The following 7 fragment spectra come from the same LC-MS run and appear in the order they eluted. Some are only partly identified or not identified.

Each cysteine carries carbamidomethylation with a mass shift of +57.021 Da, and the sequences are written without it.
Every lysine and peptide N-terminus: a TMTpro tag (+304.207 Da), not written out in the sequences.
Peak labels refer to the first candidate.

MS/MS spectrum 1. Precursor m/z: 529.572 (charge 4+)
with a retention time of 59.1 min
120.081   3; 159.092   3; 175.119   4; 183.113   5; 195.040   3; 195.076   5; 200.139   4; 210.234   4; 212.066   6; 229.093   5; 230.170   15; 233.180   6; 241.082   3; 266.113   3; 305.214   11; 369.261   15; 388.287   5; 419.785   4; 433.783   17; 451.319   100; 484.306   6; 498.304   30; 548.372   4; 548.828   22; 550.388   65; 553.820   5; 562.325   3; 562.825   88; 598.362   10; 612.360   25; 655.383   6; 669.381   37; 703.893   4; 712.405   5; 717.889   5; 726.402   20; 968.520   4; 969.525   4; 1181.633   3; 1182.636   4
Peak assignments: 451.319: y1, 550.388: y2, 369.261: b1^2, 433.783: b2^2, 498.304: b3^2, 562.825: b4^2, 612.360: b5^2, 669.381: b6^2, 726.402: b7^2, 553.820: b4-H2O^2, 717.889: b7-NH3^2, 229.093: internal-NN, 305.214: whole tag
Peptide: KEEEVNNLVK as its M+1 isotope (confidence 0.99)

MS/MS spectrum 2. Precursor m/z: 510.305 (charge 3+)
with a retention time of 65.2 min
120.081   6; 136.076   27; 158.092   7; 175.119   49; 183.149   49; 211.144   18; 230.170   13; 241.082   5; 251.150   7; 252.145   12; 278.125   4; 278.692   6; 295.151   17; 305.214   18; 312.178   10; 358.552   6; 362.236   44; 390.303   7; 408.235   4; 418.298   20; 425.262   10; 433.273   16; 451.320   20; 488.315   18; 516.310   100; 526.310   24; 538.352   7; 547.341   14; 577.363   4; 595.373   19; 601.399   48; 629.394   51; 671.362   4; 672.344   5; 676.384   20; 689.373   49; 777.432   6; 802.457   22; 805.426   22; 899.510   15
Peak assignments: 175.119: y1, 312.178: y2, 425.262: y3, 526.310: y4, 689.373: y5, 802.457: y6, 899.510: y7, 362.236: b1, 516.310: b3, 629.394: b4, 158.092: y1-NH3, 295.151: y2-NH3, 408.235: y3-NH3, 671.362: y5-H2O, 672.344: y5-NH3, 488.315: a3, 601.399: a4, 183.149: internal-LP-CO, 211.144: internal-LP, 251.150: internal-LH, 136.076: Y immonium, 305.214: whole tag
Peptide: GPGLPLYTLHR as its M+1 isotope (confidence 0.99)

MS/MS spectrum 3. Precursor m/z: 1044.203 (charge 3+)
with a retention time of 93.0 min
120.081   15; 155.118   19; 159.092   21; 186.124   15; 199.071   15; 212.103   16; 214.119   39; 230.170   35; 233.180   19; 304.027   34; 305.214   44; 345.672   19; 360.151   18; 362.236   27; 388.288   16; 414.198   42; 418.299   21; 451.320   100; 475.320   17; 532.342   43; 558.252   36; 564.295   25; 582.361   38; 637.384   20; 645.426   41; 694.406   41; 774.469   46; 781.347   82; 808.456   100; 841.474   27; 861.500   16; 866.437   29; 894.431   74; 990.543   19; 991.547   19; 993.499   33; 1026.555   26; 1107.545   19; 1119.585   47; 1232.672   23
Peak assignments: 451.320: y1, 582.361: y2, 808.456: y4, 362.236: b1, 475.320: b2, 532.342: b3, 645.426: b4, 774.469: b5, 861.500: b6, 990.543: b7, 1119.585: b8, 1232.672: b9, 159.092: W immonium, 305.214: whole tag, 991.547: b7 iso1
Peptide: GLGLESEELPSQM[Oxidation]SIEDWPEMK as its M+1 isotope (confidence 0.80) / GLGLESEELPSQMSIEDW[Oxidation]PEMK as its M+1 isotope (confidence 0.05)
These differ only in where the modification sits.

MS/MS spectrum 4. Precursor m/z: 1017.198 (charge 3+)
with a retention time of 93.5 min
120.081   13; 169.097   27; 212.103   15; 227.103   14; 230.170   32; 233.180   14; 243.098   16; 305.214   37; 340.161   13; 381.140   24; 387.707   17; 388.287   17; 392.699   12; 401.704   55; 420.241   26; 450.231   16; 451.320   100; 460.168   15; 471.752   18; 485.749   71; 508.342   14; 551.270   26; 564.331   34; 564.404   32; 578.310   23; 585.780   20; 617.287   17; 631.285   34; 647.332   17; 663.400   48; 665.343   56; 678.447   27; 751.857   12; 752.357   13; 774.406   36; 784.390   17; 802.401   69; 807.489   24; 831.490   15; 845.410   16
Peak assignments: 451.320: y1, 564.404: y2, 678.447: y3, 807.489: y4, 420.241: b1, 578.310: b3, 665.343: b4, 802.401: b5, 401.704: b5^2, 450.231: b6^2, 485.749: b7^2, 551.270: b8^2, 631.285: b9^2, 751.857: b11^2, 647.332: b4-H2O, 784.390: b5-H2O, 392.699: b5-H2O^2, 774.406: a5, 169.097: internal-PA, 460.168: internal-PAMC, 305.214: whole tag, 752.357: b11^2 iso1
Peptide: DGTSHPAMCLQNIDGLNLENLK as its M+1 isotope (confidence 0.98)

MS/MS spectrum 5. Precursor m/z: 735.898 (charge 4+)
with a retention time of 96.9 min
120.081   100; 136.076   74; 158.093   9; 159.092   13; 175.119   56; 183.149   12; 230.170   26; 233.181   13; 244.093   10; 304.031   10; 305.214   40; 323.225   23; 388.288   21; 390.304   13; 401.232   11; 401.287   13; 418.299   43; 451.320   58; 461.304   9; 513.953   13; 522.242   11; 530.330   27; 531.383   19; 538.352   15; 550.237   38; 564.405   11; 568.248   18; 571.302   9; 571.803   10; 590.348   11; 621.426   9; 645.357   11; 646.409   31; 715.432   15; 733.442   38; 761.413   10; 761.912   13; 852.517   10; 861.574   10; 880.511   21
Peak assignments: 175.119: y1, 401.287: y3, 530.330: y4, 645.357: y5, 401.232: y6^2, 571.302: y9^2, 418.299: b1, 531.383: b2, 646.409: b3, 733.442: b4, 880.511: b5, 158.093: y1-NH3, 761.413: y12-NH3^2, 715.432: b4-H2O, 390.304: a1, 852.517: a5, 244.093: internal-DQ, 120.081: F immonium, 136.076: Y immonium, 305.214: whole tag, 571.803: y9^2 iso1, 761.912: y12-NH3^2 iso1
Peptide: LLDSFIYEDQIRPQDRDELLR as its M+2 isotope (confidence 0.99)

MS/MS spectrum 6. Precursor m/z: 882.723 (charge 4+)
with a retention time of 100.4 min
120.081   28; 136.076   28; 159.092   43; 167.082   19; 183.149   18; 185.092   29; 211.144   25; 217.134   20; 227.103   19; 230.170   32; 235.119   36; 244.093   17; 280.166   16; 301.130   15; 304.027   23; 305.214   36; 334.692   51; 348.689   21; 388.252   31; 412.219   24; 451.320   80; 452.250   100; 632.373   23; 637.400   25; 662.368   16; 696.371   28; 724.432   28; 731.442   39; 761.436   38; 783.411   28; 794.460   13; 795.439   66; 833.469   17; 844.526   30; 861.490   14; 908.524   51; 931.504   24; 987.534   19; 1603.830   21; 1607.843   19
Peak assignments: 451.320: y1, 637.400: y2, 724.432: y3, 861.490: y4, 783.411: y11^2, 452.250: b1, 696.371: b3, 795.439: b4, 908.524: b5, 632.373: b3-CH4SO, 731.442: b4-CH4SO, 844.526: b5-CH4SO, 167.082: internal-PS-H2O, 183.149: internal-IP-CO, 185.092: internal-PS, 211.144: internal-IP, 235.119: internal-PH, 244.093: internal-GGE, 301.130: internal-NW, 412.219: internal-PSIN, 120.081: F immonium, 159.092: W immonium, 305.214: whole tag
Peptide: M[Oxidation]PFVIPSINWGGEVIPHAAAQEHSWK as its M+2 isotope (confidence 0.90)

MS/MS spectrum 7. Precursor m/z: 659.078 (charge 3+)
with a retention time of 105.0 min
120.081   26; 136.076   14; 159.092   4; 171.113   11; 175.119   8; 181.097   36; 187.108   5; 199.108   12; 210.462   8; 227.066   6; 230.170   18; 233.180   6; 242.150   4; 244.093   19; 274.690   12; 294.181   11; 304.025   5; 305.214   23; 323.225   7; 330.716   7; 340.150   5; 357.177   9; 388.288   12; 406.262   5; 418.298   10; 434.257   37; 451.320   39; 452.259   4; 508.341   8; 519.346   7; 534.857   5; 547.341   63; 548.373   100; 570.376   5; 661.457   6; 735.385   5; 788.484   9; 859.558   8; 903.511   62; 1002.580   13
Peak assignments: 451.320: y1, 548.373: y2, 274.690: y2^2, 661.457: y3, 859.558: y5, 434.257: b1, 547.341: b2, 788.484: b4, 903.511: b5, 1002.580: b6, 406.262: a1, 519.346: a2, 171.113: internal-PT-CO, 181.097: internal-PT-H2O, 199.108: internal-PT, 242.150: internal-LQ, 244.093: internal-QD, 357.177: internal-LQD, 305.214: whole tag
Peptide: EILQDVLPTLPK as its M+1 isotope (confidence 0.99)

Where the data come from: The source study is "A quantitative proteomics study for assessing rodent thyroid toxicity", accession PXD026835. Sample source (organism): Rattus norvegicus. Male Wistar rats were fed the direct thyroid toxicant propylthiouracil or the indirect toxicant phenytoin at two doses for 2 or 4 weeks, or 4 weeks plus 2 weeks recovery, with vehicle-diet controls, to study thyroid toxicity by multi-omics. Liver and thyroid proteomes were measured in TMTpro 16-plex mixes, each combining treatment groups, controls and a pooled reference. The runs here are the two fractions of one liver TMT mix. Experimental condition: strain: Wistar (RjHan:WI), male; material: liver; fraction: 2. Digestion protease: trypsin. Fragment spectra were generated by HCD and measured on Q Exactive HF.